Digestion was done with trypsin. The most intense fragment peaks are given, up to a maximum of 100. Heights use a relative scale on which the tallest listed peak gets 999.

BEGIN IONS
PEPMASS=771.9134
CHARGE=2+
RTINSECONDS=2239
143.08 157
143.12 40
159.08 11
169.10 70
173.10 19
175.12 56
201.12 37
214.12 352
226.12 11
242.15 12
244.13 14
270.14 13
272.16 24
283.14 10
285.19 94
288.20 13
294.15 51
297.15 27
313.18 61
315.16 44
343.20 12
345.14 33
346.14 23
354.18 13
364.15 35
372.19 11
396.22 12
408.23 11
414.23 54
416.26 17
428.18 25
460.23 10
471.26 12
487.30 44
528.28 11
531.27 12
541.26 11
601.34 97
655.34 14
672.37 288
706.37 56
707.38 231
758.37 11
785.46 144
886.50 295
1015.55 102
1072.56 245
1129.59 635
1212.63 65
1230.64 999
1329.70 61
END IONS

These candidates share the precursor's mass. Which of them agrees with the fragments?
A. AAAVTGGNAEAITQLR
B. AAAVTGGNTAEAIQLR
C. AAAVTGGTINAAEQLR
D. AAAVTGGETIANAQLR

(D)
Matched b and y ions by option: 14 for A, 14 for B, 14 for C and 19 for D.

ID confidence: 99%
Fragment ions:
143.08	b2
159.08	internal-TG
175.12	y1
201.12	internal-VT
214.12	b3
242.15	internal-QL
272.16	internal-AVT
285.19	a4
288.20	y2
313.18	b4
315.16	internal-VTGG
343.20	internal-AAVT
345.14	internal-TGGE
396.22	b5-H2O
414.23	b5
416.26	y3
471.26	b6
487.30	y4
528.28	b7
601.34	y5
655.34	y6-NH3
672.37	y6
785.46	y7
886.50	y8
1015.55	y9
1072.56	y10
1129.59	y11
1212.63	y12-H2O
1230.64	y12
1329.70	y13